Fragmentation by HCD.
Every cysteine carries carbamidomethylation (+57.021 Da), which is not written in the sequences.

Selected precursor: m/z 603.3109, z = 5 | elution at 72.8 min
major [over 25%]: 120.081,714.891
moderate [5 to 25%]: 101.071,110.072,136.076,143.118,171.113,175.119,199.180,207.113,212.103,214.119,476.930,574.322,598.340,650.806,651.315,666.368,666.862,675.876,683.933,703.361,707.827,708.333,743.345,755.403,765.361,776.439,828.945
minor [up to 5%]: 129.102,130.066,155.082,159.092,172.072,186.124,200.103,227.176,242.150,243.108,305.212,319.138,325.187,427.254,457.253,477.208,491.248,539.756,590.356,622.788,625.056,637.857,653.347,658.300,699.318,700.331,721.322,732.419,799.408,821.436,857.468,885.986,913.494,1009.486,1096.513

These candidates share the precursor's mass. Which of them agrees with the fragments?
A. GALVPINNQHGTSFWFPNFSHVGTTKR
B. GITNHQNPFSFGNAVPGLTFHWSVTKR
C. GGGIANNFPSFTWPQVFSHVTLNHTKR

B.

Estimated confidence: 99%
Labelled peaks: 101.071 [immonium Q], 110.072 [immonium H], 120.081 [immonium F], 143.118 [a2], 155.082 [PG internal], 159.092 [immonium W], 171.113 [b2], 172.072 [GN internal], 175.119 [y1], 212.103 [NP internal], 243.108 [QN internal], 319.138 [FGN internal], 325.187 [AVPG internal], 457.253 [y7²⁺], 476.930 [y12³⁺], 539.756 [b10-H2O²⁺], 590.356 [y5], 637.857 [y10²⁺], 650.806 [b12²⁺], 651.315 [b6], 666.368 [y11²⁺], 699.318 [b13-NH3²⁺], 707.827 [b13²⁺], 708.333 [b13²⁺ 13C], 714.891 [y12²⁺], 743.345 [b14²⁺], 765.361 [b7], 776.439 [y6], 913.494 [y7], 1009.486 [b9], 1096.513 [b10]